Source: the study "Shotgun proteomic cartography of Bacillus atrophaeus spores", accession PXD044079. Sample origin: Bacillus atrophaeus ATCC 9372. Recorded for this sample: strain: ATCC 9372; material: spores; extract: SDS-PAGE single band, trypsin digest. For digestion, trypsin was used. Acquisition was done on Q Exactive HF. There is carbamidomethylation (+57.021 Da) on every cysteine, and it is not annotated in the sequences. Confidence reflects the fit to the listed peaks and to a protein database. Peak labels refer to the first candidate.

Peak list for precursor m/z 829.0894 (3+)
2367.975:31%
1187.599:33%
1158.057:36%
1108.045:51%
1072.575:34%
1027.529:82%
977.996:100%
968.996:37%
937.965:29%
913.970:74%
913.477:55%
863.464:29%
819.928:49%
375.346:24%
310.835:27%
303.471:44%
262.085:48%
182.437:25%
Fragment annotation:
1072.58,y9
1187.60,y10 +D
913.48,y16++
978.00,y17++ +E
1027.53,y18++ +V
1158.06,y20++ +TC
969.00,y17-H2O++
262.09,int. TC
Interpretation: GITCVETSISHIDGEKGHLIYR
How sure: very likely, 90%
Modifications: only the fixed ones
Molecular formula: C107H173N31O35S
Bonds covered: 6 of 21
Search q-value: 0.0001
Source protein: Citrate synthase (BATR1942_02320, A0ABM5LU94)
Residues: 8-29
Taxon: Bacillus atrophaeus
Observed mass: 2484.246 Da
Stretches of unproven order: G1-I2, T3-C4, T7-I12, G14-R22